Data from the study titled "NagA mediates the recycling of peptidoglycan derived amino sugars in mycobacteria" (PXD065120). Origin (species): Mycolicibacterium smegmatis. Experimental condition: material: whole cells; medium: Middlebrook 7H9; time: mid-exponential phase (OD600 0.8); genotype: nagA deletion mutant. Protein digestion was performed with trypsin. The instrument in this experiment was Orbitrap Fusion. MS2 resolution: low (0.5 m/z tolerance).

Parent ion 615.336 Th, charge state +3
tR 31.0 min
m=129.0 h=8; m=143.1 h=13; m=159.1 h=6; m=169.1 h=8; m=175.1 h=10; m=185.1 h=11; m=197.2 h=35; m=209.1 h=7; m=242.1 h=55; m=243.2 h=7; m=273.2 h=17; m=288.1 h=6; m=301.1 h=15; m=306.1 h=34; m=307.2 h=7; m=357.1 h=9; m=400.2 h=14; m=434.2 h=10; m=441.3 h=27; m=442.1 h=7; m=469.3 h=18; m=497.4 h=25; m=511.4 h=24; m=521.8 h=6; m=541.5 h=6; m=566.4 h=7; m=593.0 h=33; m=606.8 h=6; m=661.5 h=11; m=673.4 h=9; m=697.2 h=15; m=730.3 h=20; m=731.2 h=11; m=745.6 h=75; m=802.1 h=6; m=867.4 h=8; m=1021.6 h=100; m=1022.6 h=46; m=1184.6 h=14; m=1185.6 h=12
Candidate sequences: {"AAVIPAHYPGHGGATVVAR": "99%"}
Modified residues: none | Formula: C83H130N26O22 | Monoisotopic mass: 1842.9853 Da | Share of listed intensity explained: 70% | Protein: Beta-lactamase-like protein (MSMEI_3296, I7GB43) | Position in protein: 271-289 | Species: Mycolicibacterium smegmatis | Observed mass: 1842.986 Da | Residues the ladder does not order: P9-G10, G13-A14, T15-A18
Peak annotations: 143.1 -> b2, 175.1 -> y1, 242.1 -> b3, 273.2 -> y5^2, 441.3 -> y13^3, 497.4 -> y15^3, 511.4 -> y11^2, 593.0 -> y12^2, 661.5 -> y13^2, 673.4 -> y7, 697.2 -> y14^2, 730.3 -> y8, 731.2 -> y8 isotope, 745.6 -> y15^2, 802.1 -> y16^2, 867.4 -> y9, 1021.6 -> y11, 1022.6 -> y11 isotope, 1184.6 -> y12, 1185.6 -> y12 isotope